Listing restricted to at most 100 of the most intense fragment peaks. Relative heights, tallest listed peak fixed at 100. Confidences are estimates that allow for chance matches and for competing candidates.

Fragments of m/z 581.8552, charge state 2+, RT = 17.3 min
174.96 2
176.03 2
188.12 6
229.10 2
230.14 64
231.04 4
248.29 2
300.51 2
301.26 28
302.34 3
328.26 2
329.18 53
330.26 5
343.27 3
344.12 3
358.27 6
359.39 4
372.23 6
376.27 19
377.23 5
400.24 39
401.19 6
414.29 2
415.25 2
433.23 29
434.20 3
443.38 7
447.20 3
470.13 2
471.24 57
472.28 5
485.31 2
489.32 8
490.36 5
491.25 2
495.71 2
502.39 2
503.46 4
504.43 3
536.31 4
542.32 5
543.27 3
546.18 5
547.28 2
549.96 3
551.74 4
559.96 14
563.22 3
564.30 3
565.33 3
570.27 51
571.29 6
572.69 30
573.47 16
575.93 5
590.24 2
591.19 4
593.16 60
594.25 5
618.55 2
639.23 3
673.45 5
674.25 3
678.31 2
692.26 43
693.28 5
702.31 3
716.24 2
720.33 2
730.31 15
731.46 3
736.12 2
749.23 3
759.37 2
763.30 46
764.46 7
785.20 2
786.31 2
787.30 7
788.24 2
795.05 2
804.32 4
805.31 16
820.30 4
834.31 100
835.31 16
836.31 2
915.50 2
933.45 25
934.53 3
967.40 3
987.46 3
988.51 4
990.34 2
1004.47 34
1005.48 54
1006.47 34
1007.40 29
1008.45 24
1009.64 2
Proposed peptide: [TMT6plex]-VAAVC[Carbamidomethyl]GK[TMT6plex], 99%
PTMs: a TMT 6/10/11-plex tag on the N-terminus, carbamidomethylation on C5 and a TMT 6/10/11-plex tag on K7
Chemical formula: C45[13C]8H93N11[15N]2O13S
Precursor error: +1.1 ppm
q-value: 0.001
Peptide ends: one end was not made by the enzyme
Order not shown by the fragments: none
Annotation: 301.26 a1, 329.18 b1, 358.27 y1-H2O, 372.23 a2, 376.27 y1, 377.23 y1 isotope, 400.24 b2, 401.19 b2 isotope, 415.25 y2-H2O, 433.23 y2, 434.20 y2 isotope, 471.24 b3, 472.28 b3 isotope, 542.32 a4, 570.27 b4, 571.29 b4 isotope, 572.69 precursor-H2O++, 593.16 y3, 594.25 y3 isotope, 692.26 y4, 693.28 y4 isotope, 702.31 a5, 730.31 b5, 731.46 b5 isotope, 763.30 y5, 764.46 y5 isotope, 787.30 b6, 788.24 b6 isotope, 834.31 y6, 835.31 y6 isotope

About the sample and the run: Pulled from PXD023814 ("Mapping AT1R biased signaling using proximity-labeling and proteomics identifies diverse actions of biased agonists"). Species of origin: Homo sapiens. Doxycycline-induced AT1R-APEX cells, biotin-phenol/H2O2 labeling, TCA precipitation, streptavidin enrichment, LysC/trypsin on-bead digestion, SL-TMT labeling and pooling, Sep-Pak C18; Orbitrap Fusion / Fusion Lumos LC-MS/MS. Sample conditions: material: cells (streptavidin-enriched proximity-labeled proteins); genotype: doxycycline-inducible AT1R-APEX overexpression; extract: biotin-streptavidin enrichment; method: TMT multiplexed labeling, Orbitrap. Protease: trypsin. The peptide ions were fragmented by CID. Expect fragment mass errors of up to 0.5 m/z.